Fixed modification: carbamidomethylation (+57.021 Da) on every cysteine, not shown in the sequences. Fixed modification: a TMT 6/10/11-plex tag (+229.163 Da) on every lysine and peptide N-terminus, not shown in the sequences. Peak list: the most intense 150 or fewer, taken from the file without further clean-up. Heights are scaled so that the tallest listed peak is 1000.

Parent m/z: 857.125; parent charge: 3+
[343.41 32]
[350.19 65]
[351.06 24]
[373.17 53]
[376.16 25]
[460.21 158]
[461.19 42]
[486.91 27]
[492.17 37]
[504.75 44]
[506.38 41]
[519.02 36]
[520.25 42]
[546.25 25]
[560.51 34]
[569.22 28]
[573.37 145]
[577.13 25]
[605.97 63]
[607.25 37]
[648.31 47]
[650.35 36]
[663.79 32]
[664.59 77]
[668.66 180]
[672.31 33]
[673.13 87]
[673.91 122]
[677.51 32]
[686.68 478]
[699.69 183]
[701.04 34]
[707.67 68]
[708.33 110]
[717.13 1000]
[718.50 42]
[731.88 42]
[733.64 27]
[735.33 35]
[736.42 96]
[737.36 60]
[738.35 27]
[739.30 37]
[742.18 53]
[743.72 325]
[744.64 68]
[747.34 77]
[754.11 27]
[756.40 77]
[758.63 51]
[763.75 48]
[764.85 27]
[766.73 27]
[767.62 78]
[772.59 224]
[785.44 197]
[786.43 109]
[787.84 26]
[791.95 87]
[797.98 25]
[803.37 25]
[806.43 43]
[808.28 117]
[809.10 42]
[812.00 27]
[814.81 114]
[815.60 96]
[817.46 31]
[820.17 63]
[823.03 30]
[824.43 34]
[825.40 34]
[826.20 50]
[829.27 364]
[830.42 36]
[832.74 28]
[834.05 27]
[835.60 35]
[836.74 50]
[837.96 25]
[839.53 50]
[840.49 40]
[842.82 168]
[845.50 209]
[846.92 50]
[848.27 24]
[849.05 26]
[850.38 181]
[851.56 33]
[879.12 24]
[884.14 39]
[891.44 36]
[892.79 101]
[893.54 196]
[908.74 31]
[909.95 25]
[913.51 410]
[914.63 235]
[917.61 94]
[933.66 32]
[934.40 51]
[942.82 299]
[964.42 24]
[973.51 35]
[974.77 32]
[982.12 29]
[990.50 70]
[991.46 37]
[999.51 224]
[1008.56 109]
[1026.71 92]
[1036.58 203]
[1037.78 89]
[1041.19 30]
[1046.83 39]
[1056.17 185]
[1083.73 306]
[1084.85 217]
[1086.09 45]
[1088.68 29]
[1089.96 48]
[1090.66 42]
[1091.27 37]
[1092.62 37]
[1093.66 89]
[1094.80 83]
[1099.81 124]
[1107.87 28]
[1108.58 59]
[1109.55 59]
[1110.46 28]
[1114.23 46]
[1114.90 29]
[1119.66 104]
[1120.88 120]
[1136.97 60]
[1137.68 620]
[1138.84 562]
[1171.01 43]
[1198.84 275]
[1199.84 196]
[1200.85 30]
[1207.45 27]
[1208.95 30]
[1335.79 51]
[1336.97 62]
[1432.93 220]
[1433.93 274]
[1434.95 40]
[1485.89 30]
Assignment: LYTENWTPHDGLGAVIISPTR
Match probability: 99%
Molecular formula: C114[13C]4H182N29[15N]O34
Monoisotopic mass: 2568.3539 Da
Explained intensity: 53%
Backbone bonds with an ion: 15 of 20
Measured neutral mass: 2568.353 Da
Order not shown by the fragments: T3-E4, G13-A14, S18-R21
Annotation: 343.41 b1; 460.21 y4; 461.19 y4 M+1; 506.38 b2; 573.37 y5; 668.66 y13++; 686.68 y6 or b9++; 717.13 y14++; 736.42 b4; 772.59 b11++; 785.44 y7; 786.43 y7 M+1; 829.27 b12++; 850.38 b5; 851.56 b5 M+1; 913.51 y9; 914.63 y9 M+1; 917.61 y17++; 942.82 b15++; 999.51 b16++; 1008.56 a6 or y10-H2O; 1026.71 y10; 1036.58 b6; 1037.78 b6 M+1; 1083.73 y11; 1084.85 y11 M+1; 1119.66 b7-H2O; 1137.68 b7; 1138.84 b7 M+1; 1198.84 y12; 1199.84 y12 M+1; 1335.79 y13; 1432.93 y14

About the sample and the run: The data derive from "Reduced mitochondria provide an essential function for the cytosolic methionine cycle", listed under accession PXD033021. The biological material was derived from Paratrimastix pyriformis. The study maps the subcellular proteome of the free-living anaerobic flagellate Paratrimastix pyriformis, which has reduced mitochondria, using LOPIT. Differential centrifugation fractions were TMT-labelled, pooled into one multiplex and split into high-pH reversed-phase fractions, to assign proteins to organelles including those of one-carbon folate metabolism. Sample details: material: cells; tmt channels: differential centrifugation subcellular fractions (LOPIT). The proteins were cleaved with trypsin. Acquisition: CID on Orbitrap Fusion. The fragment scans are low resolution (about ±0.5 m/z).